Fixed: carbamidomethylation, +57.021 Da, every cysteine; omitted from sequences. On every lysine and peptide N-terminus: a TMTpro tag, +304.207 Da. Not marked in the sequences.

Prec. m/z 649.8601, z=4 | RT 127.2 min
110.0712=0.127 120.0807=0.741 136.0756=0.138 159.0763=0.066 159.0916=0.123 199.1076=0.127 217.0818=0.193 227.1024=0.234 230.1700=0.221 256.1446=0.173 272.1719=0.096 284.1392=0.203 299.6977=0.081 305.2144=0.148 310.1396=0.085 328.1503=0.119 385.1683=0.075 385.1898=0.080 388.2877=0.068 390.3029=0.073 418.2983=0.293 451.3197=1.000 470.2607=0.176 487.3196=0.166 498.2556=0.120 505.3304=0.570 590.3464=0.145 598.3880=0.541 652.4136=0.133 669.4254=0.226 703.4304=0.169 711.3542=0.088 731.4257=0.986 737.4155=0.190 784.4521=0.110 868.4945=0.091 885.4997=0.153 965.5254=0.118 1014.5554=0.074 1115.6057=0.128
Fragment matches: 120.08 -> imm. F, 159.08 -> int(TG), 159.09 -> imm. W, 199.11 -> int(TP), 217.08 -> int(TD), 227.10 -> int(PE), 256.14 -> int(PW-CO), 284.14 -> int(PW), 299.70 -> y2++, 305.21 -> intact tag, 310.14 -> int(TPE-H2O), 328.15 -> int(TPE), 385.17 -> int(PETG), 385.19 -> int(PWT), 390.30 -> a1+, 418.30 -> b1+, 451.32 -> y1+, 487.32 -> b2-H2O+, 498.26 -> int(PETGL), 505.33 -> b2+, 598.39 -> y2+, 669.43 -> y3+, 703.43 -> a4+, 731.43 -> b4+, 784.45 -> y4+, 885.50 -> y5+, 1014.56 -> b6+, 1115.61 -> b7+
Leading candidate: LSPEPWTPETGLVTDAFK
Confidence in the match: 99%
Next best: n/a
Modified residues: only the fixed ones; Formula: C108[13C]14H188N22[15N]4O35; Theoretical neutral mass: 2595.4082 Da; Mass error: +1.2 ppm; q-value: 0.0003; Neutral mass: 2595.411 Da; Order not fixed by the main ion series: P3-E4, P5-W6, P8-V13

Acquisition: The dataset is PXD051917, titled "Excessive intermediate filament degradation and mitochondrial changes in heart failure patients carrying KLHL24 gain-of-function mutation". The material is from Homo sapiens. The peptides come from proteins digested with trypsin. Acquisition details: instrument Orbitrap Exploris 480, fragmentation HCD.